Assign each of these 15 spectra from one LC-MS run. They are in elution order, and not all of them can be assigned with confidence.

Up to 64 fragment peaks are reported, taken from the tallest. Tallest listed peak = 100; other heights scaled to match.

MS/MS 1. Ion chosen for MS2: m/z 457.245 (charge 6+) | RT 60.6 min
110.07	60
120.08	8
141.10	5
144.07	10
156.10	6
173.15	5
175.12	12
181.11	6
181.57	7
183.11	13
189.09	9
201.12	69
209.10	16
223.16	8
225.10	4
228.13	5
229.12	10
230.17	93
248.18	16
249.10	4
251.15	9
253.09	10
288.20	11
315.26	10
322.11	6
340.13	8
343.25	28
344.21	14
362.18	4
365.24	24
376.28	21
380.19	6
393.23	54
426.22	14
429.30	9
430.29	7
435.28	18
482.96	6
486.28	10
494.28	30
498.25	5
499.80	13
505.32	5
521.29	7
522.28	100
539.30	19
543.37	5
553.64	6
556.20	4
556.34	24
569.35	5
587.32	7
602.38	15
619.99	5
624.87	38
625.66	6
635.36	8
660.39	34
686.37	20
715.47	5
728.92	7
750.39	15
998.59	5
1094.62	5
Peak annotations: 376.28 y1, 435.28 y5^2+, 998.59 y6, 499.80 y6^2+, 556.34 y7^2+, 624.87 y8^2+, 660.39 y9^2+, 728.92 y10^2+, 486.28 y10^3+, 553.64 y12^3+, 587.32 y13^3+, 625.66 y14^3+, 393.23 b1, 522.28 b2, 635.36 b3, 750.39 b4, 602.38 y3-NH3, 715.47 y4-NH3, 365.24 a1, 494.28 a2, 181.11 internal-HA-CO, 183.11 internal-IS-H2O, 189.09 internal-TS, 201.12 internal-IS, 209.10 internal-HA, 223.16 internal-HL-CO, 225.10 internal-DH-CO, 229.12 internal-ID, 251.15 internal-HL, 253.09 internal-DH, 322.11 internal-SDH-H2O, 340.13 internal-SDH, 362.18 internal-HLE-H2O, 380.19 internal-HLE, 110.07 imm H, 230.17 intact tag
Peptide: [+229.1629]-YEIDLDTSDHAHLEHISRK[+229.1629] via the M+1 peak, firm
Modified residues: a TMT 6/10/11-plex tag on the N-terminus and a TMT 6/10/11-plex tag on K19
Elemental formula: C114[13C]8H191N31[15N]2O38
Calculated monoisotopic mass: 2736.4237 Da
From protein: ATP-dependent 6-phosphofructokinase, muscle type (Pfkm, P47857)
Neutral mass: 2737.426 Da (M+1 peak)

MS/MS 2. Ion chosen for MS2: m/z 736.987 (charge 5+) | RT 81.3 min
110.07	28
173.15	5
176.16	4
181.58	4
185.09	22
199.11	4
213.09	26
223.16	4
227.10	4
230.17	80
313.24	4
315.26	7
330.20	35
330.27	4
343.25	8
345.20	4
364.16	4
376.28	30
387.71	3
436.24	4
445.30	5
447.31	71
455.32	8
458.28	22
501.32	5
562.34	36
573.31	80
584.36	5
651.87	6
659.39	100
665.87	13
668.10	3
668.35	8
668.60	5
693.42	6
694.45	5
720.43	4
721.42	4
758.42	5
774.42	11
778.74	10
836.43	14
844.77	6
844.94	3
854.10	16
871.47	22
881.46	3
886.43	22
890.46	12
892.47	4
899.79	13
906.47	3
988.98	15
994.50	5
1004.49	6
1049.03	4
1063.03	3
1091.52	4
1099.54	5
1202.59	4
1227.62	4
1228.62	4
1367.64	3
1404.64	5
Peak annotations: 376.28 y1, 447.31 y2, 562.34 y3, 659.39 y4, 330.20 y4^2+, 774.42 y5, 387.71 y5^2+, 871.47 y6, 436.24 y6^2+, 343.25 b1, 458.28 b2, 573.31 b3, 886.43 b6, 665.87 b8^2+, 836.43 b11^2+, 988.98 b13^2+, 778.74 b14^3+, 854.10 b16^3+, 899.79 b17^3+, 315.26 a1, 185.09 internal-DP-CO, 199.11 internal-PT, 213.09 internal-DP, 227.10 internal-PE, 364.16 internal-PEH, 445.30 internal-SK[+229.1629], 455.32 internal-K[+229.1629]P, 584.36 internal-K[+229.1629]PE, 721.42 internal-K[+229.1629]PEH, 758.42 internal-PTDSK[+229.1629], 1004.49 internal-PEDW[+3.9949]DK[+229.1629], 110.07 imm H, 230.17 intact tag
Peptide: [+229.1629]-IDDPTDSK[+229.1629]PEDW[+3.9949]DK[+229.1629]PEHIPDPDAK[+229.1629], good
Modified residues: a TMT 6/10/11-plex tag on the N-terminus, a TMT 6/10/11-plex tag on K8, oxidation to kynurenine on W12, a TMT 6/10/11-plex tag on K14 and a TMT 6/10/11-plex tag on K24
Elemental formula: C151[13C]16H258N34[15N]4O54
Calculated monoisotopic mass: 3679.9029 Da
From protein: Calreticulin (Calr, P14211)
Neutral mass: 3679.899 Da

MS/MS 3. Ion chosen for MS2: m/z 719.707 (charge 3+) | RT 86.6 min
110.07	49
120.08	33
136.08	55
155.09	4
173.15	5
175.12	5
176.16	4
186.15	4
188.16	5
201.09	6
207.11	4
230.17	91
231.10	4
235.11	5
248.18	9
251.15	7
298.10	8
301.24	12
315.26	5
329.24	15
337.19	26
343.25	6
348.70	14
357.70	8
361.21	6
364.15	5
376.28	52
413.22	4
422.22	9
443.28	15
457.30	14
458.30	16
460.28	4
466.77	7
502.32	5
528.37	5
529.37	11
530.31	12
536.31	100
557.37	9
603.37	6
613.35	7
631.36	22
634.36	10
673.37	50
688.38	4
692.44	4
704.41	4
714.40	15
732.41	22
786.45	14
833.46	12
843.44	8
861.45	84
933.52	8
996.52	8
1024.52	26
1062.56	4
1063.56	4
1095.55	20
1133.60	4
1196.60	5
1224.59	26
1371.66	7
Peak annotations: 376.28 y1, 536.31 y2, 673.37 y3, 337.19 y3^2+, 786.45 y4, 933.52 y5, 1062.56 y6, 1133.60 y7, 329.24 b1, 443.28 b2, 530.31 b3, 631.36 b4, 732.41 b5, 861.45 b6, 1024.52 b7, 1095.55 b8, 1224.59 b9, 1371.66 b10, 613.35 b4-H2O, 714.40 b5-H2O, 843.44 b6-H2O, 301.24 a1, 502.32 a3, 603.37 a4, 704.41 a5, 833.46 a6, 996.52 a7, 1196.60 a9, 201.09 internal-AE, 207.11 internal-YA-CO, 231.10 internal-TE, 235.11 internal-YA, 251.15 internal-LH, 298.10 internal-HC[+57.0215], 364.15 internal-EYA, 110.07 imm H, 120.08 imm F, 136.08 imm Y, 230.17 intact tag, 1063.56 y6 M+1
Peptide: [+229.1629]-VNSTTEYAEFLHC[+57.0215]K[+229.1629], firm
Modified residues: a TMT 6/10/11-plex tag on the N-terminus, carbamidomethylation on C13 and a TMT 6/10/11-plex tag on K14
Elemental formula: C90[13C]8H151N21[15N]2O29S
Calculated monoisotopic mass: 2156.0978 Da
From protein: Dynamin-1 (Dnm1, P39053)
Neutral mass: 2156.099 Da

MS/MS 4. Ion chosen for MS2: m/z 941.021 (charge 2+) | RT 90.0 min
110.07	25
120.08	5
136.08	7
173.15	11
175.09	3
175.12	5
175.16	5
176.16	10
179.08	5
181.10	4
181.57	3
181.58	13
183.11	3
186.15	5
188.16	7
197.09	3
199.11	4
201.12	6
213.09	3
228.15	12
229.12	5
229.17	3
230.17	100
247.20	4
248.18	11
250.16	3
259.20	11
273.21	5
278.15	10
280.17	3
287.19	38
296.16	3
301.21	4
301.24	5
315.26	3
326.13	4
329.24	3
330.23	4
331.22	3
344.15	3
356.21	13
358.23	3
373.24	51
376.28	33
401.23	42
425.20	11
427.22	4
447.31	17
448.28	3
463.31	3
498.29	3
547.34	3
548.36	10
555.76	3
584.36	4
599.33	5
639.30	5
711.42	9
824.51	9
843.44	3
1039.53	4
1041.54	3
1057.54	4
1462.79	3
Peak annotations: -
Peptide: none found
Neutral mass: 1880.027 Da

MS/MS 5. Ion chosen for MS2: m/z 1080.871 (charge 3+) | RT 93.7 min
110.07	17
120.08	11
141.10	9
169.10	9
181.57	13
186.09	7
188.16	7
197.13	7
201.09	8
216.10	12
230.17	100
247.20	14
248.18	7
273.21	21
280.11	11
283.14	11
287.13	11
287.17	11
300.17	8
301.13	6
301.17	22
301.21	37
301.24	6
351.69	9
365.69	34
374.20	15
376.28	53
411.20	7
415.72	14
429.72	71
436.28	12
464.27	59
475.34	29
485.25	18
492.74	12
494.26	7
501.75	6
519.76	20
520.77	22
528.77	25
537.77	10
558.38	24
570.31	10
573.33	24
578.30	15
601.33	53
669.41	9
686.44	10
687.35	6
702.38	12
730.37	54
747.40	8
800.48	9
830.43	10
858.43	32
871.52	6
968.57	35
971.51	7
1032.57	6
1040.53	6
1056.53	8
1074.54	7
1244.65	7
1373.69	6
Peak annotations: -
Peptide: not identified
Neutral mass: 3239.591 Da

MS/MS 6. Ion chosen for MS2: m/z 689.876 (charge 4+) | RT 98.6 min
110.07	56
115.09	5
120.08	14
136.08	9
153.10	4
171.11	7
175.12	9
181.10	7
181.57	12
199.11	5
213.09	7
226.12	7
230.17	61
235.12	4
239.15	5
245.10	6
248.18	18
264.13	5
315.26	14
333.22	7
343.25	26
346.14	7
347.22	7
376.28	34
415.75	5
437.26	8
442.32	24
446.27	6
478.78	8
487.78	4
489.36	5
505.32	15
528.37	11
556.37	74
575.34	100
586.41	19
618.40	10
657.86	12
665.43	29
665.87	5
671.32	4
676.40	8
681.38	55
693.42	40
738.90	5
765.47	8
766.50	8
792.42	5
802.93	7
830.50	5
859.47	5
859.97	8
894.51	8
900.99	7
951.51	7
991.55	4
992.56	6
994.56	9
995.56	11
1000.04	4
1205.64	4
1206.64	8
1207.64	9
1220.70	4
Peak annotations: 376.28 y1, 505.32 y2, 618.40 y3, 765.47 y4, 894.51 y5, 575.34 y7^2+, 681.38 y9^2+, 738.90 y10^2+, 802.93 y11^2+, 859.47 y12^2+, 343.25 b1, 442.32 b2, 556.37 b3, 693.42 b4, 347.22 b4^2+, 446.27 b6^2+, 676.40 b4-NH3, 437.26 b6-H2O^2+, 315.26 a1, 528.37 a3, 665.43 a4, 171.11 internal-PT-CO, 181.10 internal-PT-H2O, 199.11 internal-PT, 213.09 internal-DP, 235.12 internal-HP, 346.14 internal-PTM[+15.9949], 110.07 imm H, 120.08 imm F, 230.17 intact tag, 859.97 y12^2+ M+1
Peptide: [+229.1629]-IVNHPTM[+15.9949]LQDPDVREFLEK[+229.1629] via the M+1 peak, firm
Modified residues: a TMT 6/10/11-plex tag on the N-terminus, oxidation on M7 and a TMT 6/10/11-plex tag on K19
Elemental formula: C117[13C]8H201N29[15N]2O36S
Calculated monoisotopic mass: 2754.4780 Da
From protein: Sorting nexin-1 (Snx1, Q9WV80)
Neutral mass: 2755.475 Da (M+1 peak)

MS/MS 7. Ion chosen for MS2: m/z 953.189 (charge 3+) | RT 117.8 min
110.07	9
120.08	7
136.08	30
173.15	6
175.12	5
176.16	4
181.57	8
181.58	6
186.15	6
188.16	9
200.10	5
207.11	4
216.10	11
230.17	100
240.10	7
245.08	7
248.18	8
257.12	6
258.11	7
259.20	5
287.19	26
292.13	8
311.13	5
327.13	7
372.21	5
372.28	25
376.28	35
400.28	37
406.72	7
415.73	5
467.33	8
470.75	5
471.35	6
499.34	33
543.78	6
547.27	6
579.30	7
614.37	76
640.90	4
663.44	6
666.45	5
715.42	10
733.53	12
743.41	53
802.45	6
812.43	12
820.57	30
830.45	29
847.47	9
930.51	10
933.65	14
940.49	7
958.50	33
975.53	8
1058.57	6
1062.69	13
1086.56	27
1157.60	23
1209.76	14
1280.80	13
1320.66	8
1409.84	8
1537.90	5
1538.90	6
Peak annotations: 376.28 y1, 733.53 y2, 820.57 y3, 933.65 y4, 467.33 y4^2+, 1062.69 y5, 1209.76 y6, 1280.80 y7, 640.90 y7^2+, 1409.84 y8, 1537.90 y9, 287.19 b1, 400.28 b2, 499.34 b3, 614.37 b4, 743.41 b5, 830.45 b6, 958.50 b7, 1086.56 b8, 1157.60 b9, 1320.66 b10, 812.43 b6-H2O, 940.49 b7-H2O, 259.20 a1, 372.28 a2, 471.35 a3, 715.42 a5, 802.45 a6, 930.51 a7, 1058.57 a8, 200.10 internal-QA, 216.10 internal-SQ, 240.10 internal-QE-H2O, 245.08 internal-DQ[+0.9840], 257.12 internal-QQ, 258.11 internal-QE, 292.13 internal-YQ, 120.08 imm F, 136.08 imm Y, 230.17 intact tag, 1538.90 y9 M+1
Peptide: [+229.1629]-GIVDQ[+0.9840]SQQAYQEAFEISK[+229.1629]K[+229.1629], firm
Modified residues: a TMT 6/10/11-plex tag on the N-terminus, deamidation on Q5, a TMT 6/10/11-plex tag on K18 and a TMT 6/10/11-plex tag on K19
Elemental formula: C119[13C]12H208N27[15N]3O40
Calculated monoisotopic mass: 2856.5478 Da
From protein: 14-3-3 protein zeta/delta (Ywhaz, P63101)
Neutral mass: 2856.545 Da

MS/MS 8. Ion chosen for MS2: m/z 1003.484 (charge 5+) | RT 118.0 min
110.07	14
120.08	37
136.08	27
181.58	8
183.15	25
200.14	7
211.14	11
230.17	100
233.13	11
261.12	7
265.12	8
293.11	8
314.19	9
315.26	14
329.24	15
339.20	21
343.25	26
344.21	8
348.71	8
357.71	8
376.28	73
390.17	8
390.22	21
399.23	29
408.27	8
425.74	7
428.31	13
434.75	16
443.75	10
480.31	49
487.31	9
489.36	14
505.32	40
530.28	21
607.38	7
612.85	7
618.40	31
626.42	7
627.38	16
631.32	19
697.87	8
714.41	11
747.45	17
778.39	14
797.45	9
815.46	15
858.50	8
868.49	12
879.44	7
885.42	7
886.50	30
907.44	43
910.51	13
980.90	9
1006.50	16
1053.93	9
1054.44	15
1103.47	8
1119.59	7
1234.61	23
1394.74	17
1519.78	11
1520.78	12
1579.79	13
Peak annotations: 376.28 y1, 505.32 y2, 618.40 y3, 747.45 y4, 910.51 y5, 343.25 b1, 480.31 b2, 627.38 b3, 314.19 b3^2+, 714.41 b4, 357.71 b4^2+, 815.46 b5, 886.50 b6, 443.75 b6^2+, 612.85 b9^2+, 487.31 y2-H2O, 1519.78 y12-CH4SO, 348.71 b4-H2O^2+, 797.45 b5-H2O, 399.23 b5-H2O^2+, 868.49 b6-H2O, 434.75 b6-H2O^2+, 315.26 a1, 858.50 a6, 183.15 internal-PI-CO, 211.14 internal-PI, 265.12 internal-TY, 293.11 internal-EY, 339.20 internal-PIQ, 110.07 imm H, 120.08 imm F, 136.08 imm Y, 230.17 intact tag, 1520.78 y12-CH4SO M+1
Peptide: [+229.1629]-IHFSTAPIQVFSTYSNEDYDRRNEDVDPM[+15.9949]AASAEYELEK[+229.1629] via the M+1 peak, good
Modified residues: a TMT 6/10/11-plex tag on the N-terminus, oxidation on M29 and a TMT 6/10/11-plex tag on K39
Elemental formula: C214[13C]8H333N53[15N]2O75S
Calculated monoisotopic mass: 5011.3864 Da
From protein: Neurabin-2 (Ppp1r9b, Q6R891)
Neutral mass: 5012.384 Da (M+1 peak)

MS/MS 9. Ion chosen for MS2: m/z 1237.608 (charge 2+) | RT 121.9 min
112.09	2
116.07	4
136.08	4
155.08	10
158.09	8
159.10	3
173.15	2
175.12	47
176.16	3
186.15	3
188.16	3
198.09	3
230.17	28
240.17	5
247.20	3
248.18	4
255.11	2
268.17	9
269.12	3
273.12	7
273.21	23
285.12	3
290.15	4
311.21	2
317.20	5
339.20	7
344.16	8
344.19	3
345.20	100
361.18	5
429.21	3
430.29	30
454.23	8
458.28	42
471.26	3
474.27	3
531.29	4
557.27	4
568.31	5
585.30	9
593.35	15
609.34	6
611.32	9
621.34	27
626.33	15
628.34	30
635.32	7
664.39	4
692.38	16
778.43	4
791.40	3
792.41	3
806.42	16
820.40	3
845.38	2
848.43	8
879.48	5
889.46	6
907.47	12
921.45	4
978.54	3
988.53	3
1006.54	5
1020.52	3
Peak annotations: 175.12 y1, 290.15 y2, 361.18 y3, 474.27 y4, 531.29 y5, 628.34 y6, 791.40 y7, 345.20 b1, 458.28 b2, 621.34 b3, 692.38 b4, 806.42 b5, 921.45 b6, 1020.52 b7, 158.09 y1-NH3, 273.12 y2-NH3, 344.16 y3-NH3, 611.32 y6-NH3, 317.20 a1, 430.29 a2, 593.35 a3, 664.39 a4, 778.43 a5, 155.08 internal-PG, 268.17 internal-PGI, 339.20 internal-PGIA, 454.23 internal-PGIAD, 112.09 imm R-NH3, 136.08 imm Y, 230.17 intact tag
Peptide: [+229.1629]-DLYANN[+0.9840]VLSGGTTM[+15.9949]YPGIADR, good
Modified residues: a TMT 6/10/11-plex tag on the N-terminus, deamidation on N6 and oxidation on M14
Elemental formula: C104[13C]4H169N26[15N]O37S
Calculated monoisotopic mass: 2473.1998 Da
Neutral mass: 2473.201 Da

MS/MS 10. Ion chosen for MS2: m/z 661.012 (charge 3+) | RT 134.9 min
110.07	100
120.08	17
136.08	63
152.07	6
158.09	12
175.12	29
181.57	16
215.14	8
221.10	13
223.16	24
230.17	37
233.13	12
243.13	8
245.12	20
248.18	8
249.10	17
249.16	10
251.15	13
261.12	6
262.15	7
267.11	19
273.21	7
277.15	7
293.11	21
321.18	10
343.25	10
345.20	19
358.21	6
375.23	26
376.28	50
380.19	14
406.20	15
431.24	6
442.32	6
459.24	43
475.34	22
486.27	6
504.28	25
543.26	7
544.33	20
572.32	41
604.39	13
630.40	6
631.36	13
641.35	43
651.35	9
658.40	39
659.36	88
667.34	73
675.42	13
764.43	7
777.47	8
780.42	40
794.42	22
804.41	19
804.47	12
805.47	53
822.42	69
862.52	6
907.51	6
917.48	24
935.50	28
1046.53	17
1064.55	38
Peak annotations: 175.12 y1, 262.15 y2, 375.23 y3, 504.28 y4, 651.35 y5, 764.43 y6, 917.48 y7, 1046.53 y8, 345.20 b1, 459.24 b2, 572.32 b3, 659.36 b4, 822.42 b5, 935.50 b6, 1064.55 b7, 158.09 y1-NH3, 245.12 y2-NH3, 358.21 y3-NH3, 486.27 y4-H2O, 641.35 b4-H2O, 804.41 b5-H2O, 431.24 a2, 544.33 a3, 631.36 a4, 794.42 a5, 907.51 a6, 215.14 internal-IE-CO, 243.13 internal-IE, 249.16 internal-YI-CO, 277.15 internal-YI, 406.20 internal-YIE, 543.26 internal-EH[+15.9949]IF, 110.07 imm H, 120.08 imm F, 136.08 imm Y, 230.17 intact tag
Peptide: [+229.1629]-DNLSYIEH[+15.9949]IFEISR, tentative
Neutral mass: 1980.014 Da

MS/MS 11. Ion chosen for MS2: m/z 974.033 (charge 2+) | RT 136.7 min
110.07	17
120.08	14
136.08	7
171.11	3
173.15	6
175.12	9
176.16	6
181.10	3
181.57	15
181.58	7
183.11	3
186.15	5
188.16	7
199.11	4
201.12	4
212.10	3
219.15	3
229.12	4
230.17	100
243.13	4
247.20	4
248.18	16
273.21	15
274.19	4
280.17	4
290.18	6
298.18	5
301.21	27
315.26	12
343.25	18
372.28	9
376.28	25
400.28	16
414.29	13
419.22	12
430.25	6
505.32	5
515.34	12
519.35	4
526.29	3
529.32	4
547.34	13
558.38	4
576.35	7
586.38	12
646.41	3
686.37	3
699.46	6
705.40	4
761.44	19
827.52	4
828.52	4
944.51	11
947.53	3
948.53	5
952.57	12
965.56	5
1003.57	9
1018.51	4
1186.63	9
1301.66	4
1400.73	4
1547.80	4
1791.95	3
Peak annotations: -
Peptide: unassigned
Neutral mass: 1946.051 Da

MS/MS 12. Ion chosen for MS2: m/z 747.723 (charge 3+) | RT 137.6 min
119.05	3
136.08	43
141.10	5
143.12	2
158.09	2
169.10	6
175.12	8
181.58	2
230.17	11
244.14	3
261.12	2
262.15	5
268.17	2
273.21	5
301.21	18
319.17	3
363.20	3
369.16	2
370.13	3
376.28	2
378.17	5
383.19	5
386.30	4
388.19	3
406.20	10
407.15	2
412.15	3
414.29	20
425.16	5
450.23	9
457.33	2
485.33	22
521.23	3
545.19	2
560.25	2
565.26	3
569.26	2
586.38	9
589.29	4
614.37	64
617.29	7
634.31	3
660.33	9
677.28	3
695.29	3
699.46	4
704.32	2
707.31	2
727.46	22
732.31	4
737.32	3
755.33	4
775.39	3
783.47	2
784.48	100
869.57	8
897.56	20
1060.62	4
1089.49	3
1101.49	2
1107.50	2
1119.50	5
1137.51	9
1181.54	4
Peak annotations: 175.12 y1, 262.15 y2, 363.20 y3, 450.23 y4, 565.26 y5, 775.39 y7, 1181.54 y11, 301.21 b1, 414.29 b2, 485.33 b3, 614.37 b4, 727.46 b5, 784.48 b6, 897.56 b7, 1060.62 b8, 158.09 y1-NH3, 244.14 y2-H2O, 660.33 y6-H2O, 273.21 a1, 386.30 a2, 457.33 a3, 586.38 a4, 699.46 a5, 869.57 a7, 141.10 internal-PA-CO, 169.10 internal-PA, 261.12 internal-YP, 268.17 internal-PAV, 407.15 internal-PAVD[+23.9581], 617.29 internal-PAVD[+23.9581]PL, 136.08 imm Y, 230.17 intact tag
Peptide: [+229.1629]-AIAELGIYPAVDPLDSTSR with an aluminium ion in place of three protons (+23.958 Da) (unlocalised), good
From protein: ATP synthase F(1) complex catalytic subunit beta, mitochondrial (Atp5f1b, P56480)
Neutral mass: 2240.147 Da

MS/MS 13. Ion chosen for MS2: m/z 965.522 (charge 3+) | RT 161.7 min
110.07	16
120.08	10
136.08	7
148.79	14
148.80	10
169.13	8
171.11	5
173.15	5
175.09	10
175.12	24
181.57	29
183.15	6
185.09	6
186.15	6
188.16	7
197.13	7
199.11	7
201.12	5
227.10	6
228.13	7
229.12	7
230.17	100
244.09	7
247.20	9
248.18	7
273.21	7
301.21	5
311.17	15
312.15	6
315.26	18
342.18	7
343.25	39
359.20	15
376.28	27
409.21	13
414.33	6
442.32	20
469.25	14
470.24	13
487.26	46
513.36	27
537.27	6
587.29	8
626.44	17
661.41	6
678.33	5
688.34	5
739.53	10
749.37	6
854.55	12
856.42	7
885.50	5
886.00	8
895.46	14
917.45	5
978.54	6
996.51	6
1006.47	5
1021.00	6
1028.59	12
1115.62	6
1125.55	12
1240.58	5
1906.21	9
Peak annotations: 175.12 y1, 359.20 y3, 487.26 y4, 895.46 y8, 996.51 y9, 1125.55 y10, 1240.58 y11, 856.42 y14^2+, 1021.00 y17^2+, 343.25 b1, 442.32 b2, 513.36 b3, 626.44 b4, 739.53 b5, 854.55 b6, 885.50 b13^2+, 342.18 y3-NH3, 469.25 y4-H2O, 470.24 y4-NH3, 661.41 b10-H2O^2+, 315.26 a1, 414.33 a2, 169.13 internal-PV-CO, 171.11 internal-VA, 185.09 internal-PS, 197.13 internal-PV, 199.11 internal-TP, 201.12 internal-LD-CO, 229.12 internal-LD, 244.09 internal-DQ, 312.15 internal-PVD, 409.21 internal-PPVD, 537.27 internal-PPVDQ, 587.29 internal-LDRW[+15.9949], 230.17 intact tag, 886.00 b13^2+ M+1
Peptide: [+229.1629]-LVALLDTLDRW[+15.9949]IDETPPVDQPSR, fair
Neutral mass: 2893.544 Da

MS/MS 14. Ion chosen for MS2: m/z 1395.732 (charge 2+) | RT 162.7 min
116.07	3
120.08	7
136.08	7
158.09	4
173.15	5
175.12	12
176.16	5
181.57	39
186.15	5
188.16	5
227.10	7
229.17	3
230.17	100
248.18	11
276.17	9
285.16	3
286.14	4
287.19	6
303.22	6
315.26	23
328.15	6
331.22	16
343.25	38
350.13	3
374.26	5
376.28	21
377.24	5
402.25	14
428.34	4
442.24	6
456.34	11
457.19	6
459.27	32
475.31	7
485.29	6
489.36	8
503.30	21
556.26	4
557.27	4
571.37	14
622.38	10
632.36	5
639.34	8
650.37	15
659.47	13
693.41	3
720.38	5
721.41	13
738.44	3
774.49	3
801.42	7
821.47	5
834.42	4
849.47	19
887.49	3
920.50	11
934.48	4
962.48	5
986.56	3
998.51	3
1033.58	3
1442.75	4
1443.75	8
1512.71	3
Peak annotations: 376.28 y1, 489.36 y2, 659.47 y4, 774.49 y5, 343.25 b1, 456.34 b2, 571.37 b3, 801.42 b5, 1512.71 b11, 998.51 b7-H2O, 315.26 a1, 428.34 a2, 286.14 internal-ADV, 350.13 internal-YAD, 120.08 imm F, 136.08 imm Y, 230.17 intact tag
Peptide: [+229.1629]-IIN[+0.9840]DDQSFYADVYLEDGLIK[+229.1629], fair
Neutral mass: 2789.449 Da

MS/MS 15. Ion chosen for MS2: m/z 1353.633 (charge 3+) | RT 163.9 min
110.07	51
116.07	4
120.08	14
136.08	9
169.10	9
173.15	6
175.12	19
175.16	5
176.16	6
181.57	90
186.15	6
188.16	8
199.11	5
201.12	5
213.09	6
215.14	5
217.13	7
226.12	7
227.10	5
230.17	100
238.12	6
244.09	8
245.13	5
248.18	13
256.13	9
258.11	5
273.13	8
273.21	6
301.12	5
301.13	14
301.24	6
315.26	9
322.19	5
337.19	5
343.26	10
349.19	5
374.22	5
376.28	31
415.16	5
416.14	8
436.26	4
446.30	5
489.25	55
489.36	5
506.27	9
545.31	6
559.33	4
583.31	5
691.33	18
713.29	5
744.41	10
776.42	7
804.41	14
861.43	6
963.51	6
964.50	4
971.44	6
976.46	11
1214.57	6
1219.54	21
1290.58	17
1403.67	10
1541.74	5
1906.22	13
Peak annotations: 175.12 y1, 506.27 y4, 971.44 y8, 374.22 b2, 489.25 b3, 691.33 b4, 804.41 b5, 861.43 b6, 976.46 b7, 1219.54 b9, 1290.58 b10, 1403.67 b11, 245.13 y2-NH3, 776.42 a5, 238.12 internal-PAS-H2O, 256.13 internal-PAS, 301.12 internal-GDQ, 322.19 internal-AIH, 416.14 internal-GDQD, 583.31 internal-PASVVE, 110.07 imm H, 120.08 imm F, 136.08 imm Y, 230.17 intact tag
Peptide: [+229.1629]-GSDW[+15.9949]LGDQDAIHYMTEQAPASVVELENYGMPFSR, tentative
Neutral mass: 4057.877 Da

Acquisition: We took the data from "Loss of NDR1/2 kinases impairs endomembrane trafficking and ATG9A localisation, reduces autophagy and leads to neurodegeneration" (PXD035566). The sample was sourced from Mus musculus. The sample: strain: C57BL/6J background; material: hippocampus; time: postnatal day 20; extract: total proteome (phospho-enrichment flow-through), high-pH reversed-phase fraction; tmt mix: 5 control and 5 Ndr1/2 double knockout hippocampi; fraction: high-pH fraction 4. Proteins were subjected to digestion with trypsin. The measurements used Orbitrap Eclipse as the mass spectrometer and HCD for fragmentation.